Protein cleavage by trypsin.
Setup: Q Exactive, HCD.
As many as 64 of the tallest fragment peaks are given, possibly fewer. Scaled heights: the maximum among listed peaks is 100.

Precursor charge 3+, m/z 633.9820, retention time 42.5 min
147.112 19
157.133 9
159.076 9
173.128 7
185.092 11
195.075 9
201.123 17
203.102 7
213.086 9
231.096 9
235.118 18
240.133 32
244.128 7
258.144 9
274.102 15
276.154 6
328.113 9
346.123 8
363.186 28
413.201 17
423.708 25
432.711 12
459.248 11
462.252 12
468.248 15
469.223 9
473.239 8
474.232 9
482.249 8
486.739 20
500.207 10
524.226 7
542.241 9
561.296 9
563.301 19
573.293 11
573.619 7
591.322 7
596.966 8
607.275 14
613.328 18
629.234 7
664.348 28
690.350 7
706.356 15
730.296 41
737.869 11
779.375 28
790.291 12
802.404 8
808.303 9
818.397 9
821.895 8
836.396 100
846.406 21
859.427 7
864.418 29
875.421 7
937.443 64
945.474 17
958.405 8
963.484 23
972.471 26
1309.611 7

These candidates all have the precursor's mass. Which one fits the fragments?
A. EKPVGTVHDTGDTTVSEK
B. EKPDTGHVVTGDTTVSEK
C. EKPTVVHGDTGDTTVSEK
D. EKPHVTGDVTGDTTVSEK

Option D.

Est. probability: 0.99
Annotated peaks: y8 (836.396); y9 (937.443); b2-H2O (240.133); b8 (864.418); y6 (664.348); y7 (779.375); y3 (363.186); b8-H2O 2+ (423.708); b9 (963.484); b8-H2O (846.406); y1 (147.112); y5 (563.301); internal PH (235.118); internal VT (201.123); b9-H2O (945.474); internal TGD (274.102); b8 2+ (432.711); y4 (462.252); internal TT-H2O (185.092); internal TG (159.076); y9 2+ (469.223); b2 (258.144); b9 2+ (482.249); y16 2+ (821.895); b9-H2O 2+ (473.239); internal VT-CO (173.128); b5 (591.322); internal TT (203.102); y13 (1309.611); y2 (276.154)